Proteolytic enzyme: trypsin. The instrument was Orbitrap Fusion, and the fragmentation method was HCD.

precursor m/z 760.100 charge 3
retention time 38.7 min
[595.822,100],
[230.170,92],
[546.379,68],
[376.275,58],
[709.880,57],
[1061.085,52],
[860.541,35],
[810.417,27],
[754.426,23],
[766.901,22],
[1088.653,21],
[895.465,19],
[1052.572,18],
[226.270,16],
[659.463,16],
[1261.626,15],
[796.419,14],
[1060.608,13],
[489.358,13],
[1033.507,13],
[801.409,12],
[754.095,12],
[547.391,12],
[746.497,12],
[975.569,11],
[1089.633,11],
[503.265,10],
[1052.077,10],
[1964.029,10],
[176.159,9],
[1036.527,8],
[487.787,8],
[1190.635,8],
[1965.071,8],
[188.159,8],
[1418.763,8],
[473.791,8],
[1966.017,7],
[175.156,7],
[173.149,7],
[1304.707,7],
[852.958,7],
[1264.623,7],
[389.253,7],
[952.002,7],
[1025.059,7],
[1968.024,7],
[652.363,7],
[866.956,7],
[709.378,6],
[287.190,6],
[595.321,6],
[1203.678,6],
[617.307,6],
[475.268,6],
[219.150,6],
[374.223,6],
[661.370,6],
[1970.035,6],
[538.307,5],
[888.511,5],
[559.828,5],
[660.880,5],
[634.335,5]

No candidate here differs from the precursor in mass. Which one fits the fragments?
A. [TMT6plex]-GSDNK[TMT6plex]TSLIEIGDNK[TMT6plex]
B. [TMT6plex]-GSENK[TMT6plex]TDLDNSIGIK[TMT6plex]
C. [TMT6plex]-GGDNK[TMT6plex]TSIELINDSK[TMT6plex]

Select B ([TMT6plex]-GSENK[TMT6plex]TDLDNSIGIK[TMT6plex]). Ion types: b and y; matched: 4 for A, 27 for B and 3 for C.

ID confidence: 0.99
Peak assignments:
230.17,intact tag
287.19,b(1)
374.22,b(2)
376.28,y(1)
475.27,a(3)
487.79,b(5)++
489.36,y(2)
503.27,b(3)
538.31,b(6)++
546.38,y(3)
595.82,b(7)++
617.31,b(4)
652.36,b(8)++
659.46,y(4)
709.88,b(9)++
746.50,y(5)
754.10,p-H2O+++
754.43,p-NH3+++
766.90,b(10)++
801.41,b(11)-H2O++
810.42,b(11)++
860.54,y(6)
866.96,b(12)++
888.51,y(12)++
895.47,b(13)++
952.00,b(14)++
975.57,y(7)
1088.65,y(8)
1190.64,b(7)
1203.68,y(9)
1304.71,y(10)
1418.76,b(9)